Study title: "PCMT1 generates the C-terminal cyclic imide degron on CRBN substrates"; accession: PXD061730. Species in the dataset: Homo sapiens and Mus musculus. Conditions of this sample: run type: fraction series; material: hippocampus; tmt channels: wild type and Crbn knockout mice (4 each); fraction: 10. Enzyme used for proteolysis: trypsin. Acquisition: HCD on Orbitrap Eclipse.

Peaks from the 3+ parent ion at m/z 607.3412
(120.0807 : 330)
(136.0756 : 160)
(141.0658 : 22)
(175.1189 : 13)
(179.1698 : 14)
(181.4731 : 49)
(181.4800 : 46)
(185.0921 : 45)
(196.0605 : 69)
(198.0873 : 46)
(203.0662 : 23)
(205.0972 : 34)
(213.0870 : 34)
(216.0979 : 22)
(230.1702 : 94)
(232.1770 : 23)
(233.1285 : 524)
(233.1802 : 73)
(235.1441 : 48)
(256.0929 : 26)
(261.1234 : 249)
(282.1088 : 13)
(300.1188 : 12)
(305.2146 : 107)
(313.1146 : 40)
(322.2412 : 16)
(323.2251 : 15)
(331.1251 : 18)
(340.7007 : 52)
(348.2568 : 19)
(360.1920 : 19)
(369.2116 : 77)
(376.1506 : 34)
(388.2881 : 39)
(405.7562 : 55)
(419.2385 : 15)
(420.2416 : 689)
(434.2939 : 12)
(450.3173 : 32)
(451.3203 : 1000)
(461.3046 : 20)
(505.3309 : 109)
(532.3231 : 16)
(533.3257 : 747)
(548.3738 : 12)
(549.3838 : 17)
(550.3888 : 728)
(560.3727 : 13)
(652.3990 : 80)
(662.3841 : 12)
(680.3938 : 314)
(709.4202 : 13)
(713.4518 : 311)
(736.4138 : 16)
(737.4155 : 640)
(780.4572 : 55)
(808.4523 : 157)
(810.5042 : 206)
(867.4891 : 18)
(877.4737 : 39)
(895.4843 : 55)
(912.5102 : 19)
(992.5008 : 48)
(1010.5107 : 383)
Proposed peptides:
#1 [TMTpro]-DIFGASDPYVK[TMTpro] (prob. 99%)
Mods: a TMTpro tag on the N-terminus and a TMTpro tag on K11
Monoisotopic mass: 1819.0013 Da
Intensity explained: 89%
Bond coverage: 10 of 10
Fragment matches: immonium F at 120.08; immonium Y at 136.08; int. DP-28 at 185.09; int. GAS-18 at 198.09; int. SD at 203.07; int. FG at 205.10; int. DP at 213.09; int. GAS at 216.10; int. PY-28 at 233.13; int. PY at 261.12; int. SDP-18 at 282.11; int. SDP at 300.12; whole tag at 305.21; int. GASD at 331.13; int. PYV at 360.19; int. DPY at 376.15; y4^2 at 405.76; b1 at 420.24; y1-17 at 434.29; y1 at 451.32; a2 at 505.33; b2 at 533.33; y2 at 550.39; a3 at 652.40; b3-18 at 662.38; b3 at 680.39; a4 at 709.42; y3 at 713.45; b4 at 737.42; a5 at 780.46; b5 at 808.45; y4 at 810.50; a6 at 867.49; b6-18 at 877.47; b6 at 895.48; b7-18 at 992.50; b7 at 1010.51